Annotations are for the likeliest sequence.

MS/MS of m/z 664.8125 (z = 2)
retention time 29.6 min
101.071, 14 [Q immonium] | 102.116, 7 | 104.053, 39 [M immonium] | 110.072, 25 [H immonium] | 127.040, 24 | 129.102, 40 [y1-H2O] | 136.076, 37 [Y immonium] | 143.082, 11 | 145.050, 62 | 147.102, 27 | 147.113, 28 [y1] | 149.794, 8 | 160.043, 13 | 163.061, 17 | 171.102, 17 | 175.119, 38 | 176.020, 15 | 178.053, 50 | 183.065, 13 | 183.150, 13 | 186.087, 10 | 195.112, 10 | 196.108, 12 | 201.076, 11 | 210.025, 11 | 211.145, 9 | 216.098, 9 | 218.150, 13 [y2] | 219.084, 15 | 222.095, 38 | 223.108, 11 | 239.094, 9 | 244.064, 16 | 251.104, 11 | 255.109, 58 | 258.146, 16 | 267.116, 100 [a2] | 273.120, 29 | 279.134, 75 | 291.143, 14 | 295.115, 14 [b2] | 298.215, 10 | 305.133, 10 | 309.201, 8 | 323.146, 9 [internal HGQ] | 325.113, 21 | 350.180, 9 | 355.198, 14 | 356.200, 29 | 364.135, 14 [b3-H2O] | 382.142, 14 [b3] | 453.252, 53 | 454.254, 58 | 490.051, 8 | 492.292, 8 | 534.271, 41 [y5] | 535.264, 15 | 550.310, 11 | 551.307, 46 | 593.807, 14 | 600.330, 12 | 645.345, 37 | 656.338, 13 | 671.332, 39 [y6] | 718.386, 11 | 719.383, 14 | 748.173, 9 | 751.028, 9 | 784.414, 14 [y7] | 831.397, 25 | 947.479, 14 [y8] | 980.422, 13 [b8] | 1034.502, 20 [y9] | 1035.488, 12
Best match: MYSYLHGQMAK
Assignment confidence: confident
PTMs: none | Calculated mass: 1327.6053 Da | Error: +3.9 ppm | Share of listed intensity explained: 30% | Bonds covered: 8 of 10 | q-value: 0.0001 | Protein match: Uncharacterized protein (CHLRE_16g654800v5, A0A2K3CT47) | Observed mass: 1327.610 Da

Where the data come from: Sample species: Chlamydomonas reinhardtii. Digestion: trypsin. For these measurements the instrument was Q Exactive HF and fragmentation was done by HCD.